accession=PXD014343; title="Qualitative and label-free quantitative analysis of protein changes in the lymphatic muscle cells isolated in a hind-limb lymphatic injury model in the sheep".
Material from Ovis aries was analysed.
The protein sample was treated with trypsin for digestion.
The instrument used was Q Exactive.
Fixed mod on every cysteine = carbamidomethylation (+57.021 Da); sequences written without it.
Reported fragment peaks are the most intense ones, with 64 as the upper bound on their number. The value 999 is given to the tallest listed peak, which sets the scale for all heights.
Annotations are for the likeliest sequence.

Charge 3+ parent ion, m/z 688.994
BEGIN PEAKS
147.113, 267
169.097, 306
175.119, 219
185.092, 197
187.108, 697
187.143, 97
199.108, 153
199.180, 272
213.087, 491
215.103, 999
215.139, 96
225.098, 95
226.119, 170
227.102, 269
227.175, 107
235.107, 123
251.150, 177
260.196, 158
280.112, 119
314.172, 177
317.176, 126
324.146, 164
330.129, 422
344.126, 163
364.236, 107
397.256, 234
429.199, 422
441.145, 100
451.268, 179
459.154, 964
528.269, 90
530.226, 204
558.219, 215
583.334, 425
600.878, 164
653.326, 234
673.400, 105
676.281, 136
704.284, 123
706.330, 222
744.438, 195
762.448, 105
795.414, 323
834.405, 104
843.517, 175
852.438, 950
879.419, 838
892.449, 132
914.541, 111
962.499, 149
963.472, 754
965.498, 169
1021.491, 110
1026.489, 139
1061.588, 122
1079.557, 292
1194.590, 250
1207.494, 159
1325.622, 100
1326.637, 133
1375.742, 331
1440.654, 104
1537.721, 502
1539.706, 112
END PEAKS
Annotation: {"215.103": "b2", "459.154": "internal PDMD", "852.438": "y7", "963.472": "y8-NH3", "187.108": "a2", "1537.721": "y13", "213.087": "internal PD", "583.334": "y4", "330.129": "internal DVD", "429.199": "b4", "795.414": "y6", "1079.557": "y9", "147.113": "y1", "1194.590": "y10", "397.256": "y3", "558.219": "internal PDMDV", "185.092": "internal PD-CO", "251.150": "internal HL", "314.172": "b3", "324.146": "internal WH", "344.126": "internal PDM", "260.196": "y2", "962.499": "y8-H2O", "1326.637": "y11 M+1", "1440.654": "y12", "1325.622": "y11", "528.269": "b5"}
Call: VDVDVPDMDVQGPDWHLK 0.99
Mods: none | Monoisotopic mass: 2063.9622 Da | Explained intensity: 60% | Backbone bonds with an ion: 14 of 17 | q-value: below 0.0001 | Measured neutral mass: 2063.960 Da | Residues the ladder does not order: V1-D2, V10-Q11, P13-D14
Probably co-isolated: IIHSPLTICFPEYTGANK, charge 3, m/z 687.69; its peaks: b2 227.175, b3 364.236, b4 451.268, y6 653.326, b7 762.448, y8 879.419, y9 1026.489